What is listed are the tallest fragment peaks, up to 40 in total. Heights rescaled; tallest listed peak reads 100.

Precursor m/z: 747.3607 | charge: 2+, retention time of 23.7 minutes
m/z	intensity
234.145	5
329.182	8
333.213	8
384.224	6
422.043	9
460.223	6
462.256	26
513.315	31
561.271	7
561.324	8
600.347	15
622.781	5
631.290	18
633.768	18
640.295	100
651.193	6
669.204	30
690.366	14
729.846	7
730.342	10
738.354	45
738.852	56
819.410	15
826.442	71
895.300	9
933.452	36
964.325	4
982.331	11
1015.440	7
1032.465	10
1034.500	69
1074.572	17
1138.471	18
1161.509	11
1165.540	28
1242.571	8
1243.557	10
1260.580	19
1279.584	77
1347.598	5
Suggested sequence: TINMTNEEVEVSK (99%)
Theoretical neutral mass: 1492.7079 Da; Precursor error: -0.7 ppm; Share of listed intensity explained: 69%; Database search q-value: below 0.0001; Precursor neutral mass: 1492.707 Da
Fragment assignments: [(640.295, "y11 2+"), (1279.584, "y11"), (1034.500, "y9"), (738.852, "prec-NH3 2+"), (738.354, "prec-H2O 2+"), (933.452, "y8"), (1165.540, "y10"), (462.256, "y4"), (1260.580, "b11"), (631.290, "y11-H2O 2+"), (819.410, "y7"), (690.366, "y6"), (1161.509, "b10"), (1032.465, "b9"), (1243.557, "b11-NH3"), (333.213, "y3"), (329.182, "b3"), (561.324, "y5"), (1242.571, "b11-H2O"), (1015.440, "b9-NH3"), (561.271, "b5"), (460.223, "b4"), (234.145, "y2"), (1347.598, "b12")]

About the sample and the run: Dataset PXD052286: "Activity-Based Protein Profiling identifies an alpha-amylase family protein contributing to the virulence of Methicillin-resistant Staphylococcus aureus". The sample is from Staphylococcus aureus. Proteolysis was carried out with trypsin. Measured on LTQ Orbitrap (CID).